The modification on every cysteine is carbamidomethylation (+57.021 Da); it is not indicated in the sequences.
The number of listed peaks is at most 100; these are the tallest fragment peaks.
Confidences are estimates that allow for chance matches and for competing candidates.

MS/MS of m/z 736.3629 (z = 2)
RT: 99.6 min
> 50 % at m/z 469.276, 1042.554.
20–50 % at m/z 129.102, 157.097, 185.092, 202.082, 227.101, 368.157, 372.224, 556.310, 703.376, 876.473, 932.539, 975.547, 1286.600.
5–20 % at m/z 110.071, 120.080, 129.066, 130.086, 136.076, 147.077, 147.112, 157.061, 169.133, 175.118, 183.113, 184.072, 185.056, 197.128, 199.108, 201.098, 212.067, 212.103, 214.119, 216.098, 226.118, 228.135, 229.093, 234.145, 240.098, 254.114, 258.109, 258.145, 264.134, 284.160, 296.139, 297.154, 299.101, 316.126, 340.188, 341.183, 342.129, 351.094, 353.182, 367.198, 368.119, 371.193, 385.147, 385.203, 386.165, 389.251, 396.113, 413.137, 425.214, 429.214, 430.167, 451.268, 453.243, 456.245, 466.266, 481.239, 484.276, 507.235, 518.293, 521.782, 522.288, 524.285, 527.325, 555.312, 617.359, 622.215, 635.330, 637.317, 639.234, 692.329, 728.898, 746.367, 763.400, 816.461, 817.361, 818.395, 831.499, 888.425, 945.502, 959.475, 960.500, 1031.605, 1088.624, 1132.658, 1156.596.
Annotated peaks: {"immonium F": 120.080, "y1-H2O": 129.102, "y1-NH3": 130.086, "y1": 147.112, "b2-H2O": 184.072, "b2-NH3": 185.056, "b2": 202.082, "y2-NH3": 258.145, "b3-NH3": 299.101, "b3": 316.126, "int PEL": 340.188, "y3": 372.224, "b4-NH3": 413.137, "int FSPP": 429.214, "b4": 430.167, "y4-H2O": 451.268, "y4": 469.276, "y9(2+)": 521.782, "y5": 556.310, "b6-NH3": 639.234, "y6": 703.376, "y7": 816.461, "y8": 945.502, "y9": 1042.554, "y10": 1156.596}
Suggested sequence: SNNNPELFSPPQK, secure, 99%
Calculated mass: 1470.7103 Da | Explained intensity: 37% | Bond coverage: 10 of 12 | From protein: Anaphase-promoting complex subunit 7 (ANAPC7, Q9UJX3) | Residues: 30-42 | Organism: Homo sapiens | Observed mass: 1470.711 Da | Residues whose order the peaks leave open: S1-N2, P11-Q12

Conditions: The sample was prepared from Homo sapiens. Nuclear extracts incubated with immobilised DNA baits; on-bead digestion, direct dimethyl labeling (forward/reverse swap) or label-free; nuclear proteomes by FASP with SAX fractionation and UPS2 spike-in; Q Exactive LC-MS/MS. Sample conditions: strain: K562; treatment: none (nuclear proteome); extract: nuclear extract, FASP digest; method: label-free, SAX fractionation; fraction: SAX pH 11. The peptide ions were fragmented by HCD.